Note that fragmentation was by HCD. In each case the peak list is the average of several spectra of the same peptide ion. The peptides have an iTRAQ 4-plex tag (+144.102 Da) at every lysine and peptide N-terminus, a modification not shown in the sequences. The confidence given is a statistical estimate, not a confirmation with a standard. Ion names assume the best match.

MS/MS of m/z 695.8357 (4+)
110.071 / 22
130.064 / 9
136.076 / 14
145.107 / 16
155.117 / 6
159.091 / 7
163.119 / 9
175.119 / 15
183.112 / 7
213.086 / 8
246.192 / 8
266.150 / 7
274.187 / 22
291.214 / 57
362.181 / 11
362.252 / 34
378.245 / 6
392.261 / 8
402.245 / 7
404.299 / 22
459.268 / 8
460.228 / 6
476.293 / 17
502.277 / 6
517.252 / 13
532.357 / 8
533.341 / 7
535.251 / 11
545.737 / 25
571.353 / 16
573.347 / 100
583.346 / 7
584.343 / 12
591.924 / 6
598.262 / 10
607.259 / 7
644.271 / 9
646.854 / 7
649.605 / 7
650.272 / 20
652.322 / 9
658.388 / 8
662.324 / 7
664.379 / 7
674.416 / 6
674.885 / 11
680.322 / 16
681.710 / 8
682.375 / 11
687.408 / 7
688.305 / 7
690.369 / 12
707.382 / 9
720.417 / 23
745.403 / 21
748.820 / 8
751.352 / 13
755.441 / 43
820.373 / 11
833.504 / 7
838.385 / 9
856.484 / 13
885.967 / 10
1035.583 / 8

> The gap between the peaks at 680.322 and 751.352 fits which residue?
The separation is 71.030, consistent with alanine (A) at residue mass 71.037.

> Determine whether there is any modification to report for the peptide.
Negative.

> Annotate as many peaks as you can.
imm. H 110.071 | imm. Y 136.076 | whole tag 145.107 | imm. W 159.091 | int PD 213.086 | y1-NH3+ 274.187 | y1+ 291.214 | y2+ 362.252 | y3-NH3+ 459.268 | b2+ 460.228 | y3+ 476.293 | b3+ 517.252 | y4+ 573.347 | a4+ 652.322 | b4+ 680.322 | y5+ 720.417 | b5+ 751.352 | b6-H2O+ 820.373 | y6+ 833.504 | b6+ 838.385

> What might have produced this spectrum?
1. EWGYASHNGPDHWHELFPNAK: 0.99

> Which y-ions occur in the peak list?
y1, y2, y3, y4, y5 and y6.

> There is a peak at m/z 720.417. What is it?
That peak, m/z 720.417, is y5+: the last 5 residues (FPNAK), charge 1+.